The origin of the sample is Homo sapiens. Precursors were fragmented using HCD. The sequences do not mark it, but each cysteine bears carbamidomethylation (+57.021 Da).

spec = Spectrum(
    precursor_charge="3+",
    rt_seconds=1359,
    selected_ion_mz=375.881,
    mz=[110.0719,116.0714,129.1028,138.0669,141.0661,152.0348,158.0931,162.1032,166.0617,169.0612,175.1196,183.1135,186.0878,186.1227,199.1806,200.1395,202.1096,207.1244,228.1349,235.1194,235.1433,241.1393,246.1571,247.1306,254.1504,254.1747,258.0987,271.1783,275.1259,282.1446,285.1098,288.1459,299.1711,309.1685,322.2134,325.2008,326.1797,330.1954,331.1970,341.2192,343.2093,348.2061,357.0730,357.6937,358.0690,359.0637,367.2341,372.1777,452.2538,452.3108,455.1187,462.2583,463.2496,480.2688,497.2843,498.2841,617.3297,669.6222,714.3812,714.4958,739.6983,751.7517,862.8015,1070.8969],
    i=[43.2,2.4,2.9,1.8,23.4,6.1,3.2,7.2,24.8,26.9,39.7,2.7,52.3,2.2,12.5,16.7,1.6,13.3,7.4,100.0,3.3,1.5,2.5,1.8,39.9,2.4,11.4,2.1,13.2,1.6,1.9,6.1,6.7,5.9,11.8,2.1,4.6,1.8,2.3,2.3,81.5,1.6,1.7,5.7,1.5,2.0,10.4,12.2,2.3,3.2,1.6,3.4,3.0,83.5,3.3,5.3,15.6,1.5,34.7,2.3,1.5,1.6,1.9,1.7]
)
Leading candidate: ANILPHHPAR
How sure: 99%
Formula: C50H80N18O12 | Protein: Acid-sensing ion channel 1 (ASIC1, P78348) | Protein positions: 511-520 | Organism: Homo sapiens | Observed mass: 1124.621 Da | Order not shown by the fragments: A1-N2
Ion assignments: [(235.12, "internal-PH"), (480.27, "y4+"), (343.21, "y3+"), (186.09, "b2+"), (110.07, "Imm-H"), (175.12, "y1+"), (714.38, "y6+"), (169.06, "b2-NH3+"), (200.14, "internal-NI-CO"), (617.33, "y5+"), (207.12, "internal-PH-CO"), (275.13, "internal-HH"), (372.18, "internal-PHH"), (228.13, "internal-NI"), (299.17, "b3+"), (309.17, "y5++"), (357.69, "y6++"), (326.18, "y3-NH3+"), (462.26, "y4-H2O+"), (158.09, "a2+"), (246.16, "y2+"), (341.22, "internal-NIL"), (271.18, "a3+"), (325.20, "y3-H2O+"), (247.13, "internal-HH-CO"), (282.14, "b3-NH3+"), (348.21, "internal-LPH")]